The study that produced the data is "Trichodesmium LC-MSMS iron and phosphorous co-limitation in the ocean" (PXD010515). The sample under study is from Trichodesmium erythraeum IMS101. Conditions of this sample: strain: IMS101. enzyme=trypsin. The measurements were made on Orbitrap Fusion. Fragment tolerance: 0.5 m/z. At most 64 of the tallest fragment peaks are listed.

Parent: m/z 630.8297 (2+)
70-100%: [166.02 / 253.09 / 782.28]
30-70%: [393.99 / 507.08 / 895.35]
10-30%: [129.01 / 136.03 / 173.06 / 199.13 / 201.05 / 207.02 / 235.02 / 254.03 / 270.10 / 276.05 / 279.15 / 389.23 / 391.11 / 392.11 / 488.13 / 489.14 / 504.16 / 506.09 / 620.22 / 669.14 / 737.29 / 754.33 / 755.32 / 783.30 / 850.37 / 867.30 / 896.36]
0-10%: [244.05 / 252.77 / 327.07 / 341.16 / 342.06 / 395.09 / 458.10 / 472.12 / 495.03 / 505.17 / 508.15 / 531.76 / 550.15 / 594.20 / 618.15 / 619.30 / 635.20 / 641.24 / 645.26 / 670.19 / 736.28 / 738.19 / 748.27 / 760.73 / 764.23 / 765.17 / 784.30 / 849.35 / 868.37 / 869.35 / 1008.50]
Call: FKDDYLIISF
Confidence: firm
Chemical formula: C62H89N11O17
Theoretical neutral mass: 1259.6438 Da
Precursor error: +0.8 ppm
Intensity explained: 52%
From protein: Anion-transporting ATPase (Tery_0875, Q117P6)
Taxon: Trichodesmium erythraeum
Residues the ladder does not order: F1-K2
Annotation: Imm-Y at 136.03, y1 at 166.02, y2-H2O at 235.02, y2 at 253.09, b2 at 276.05, b3 at 391.11, b4-H2O at 488.13, b4 at 506.09, a5 at 641.24, b5 at 669.14, b5 iso1 at 670.19, y6-H2O at 737.29, y6-H2O iso1 at 738.19, a6 at 754.33, y6 at 755.32, b6-H2O at 764.23, b6 at 782.28, b6 iso1 at 783.30, b7 at 895.35, b7 iso1 at 896.36, b8 at 1008.50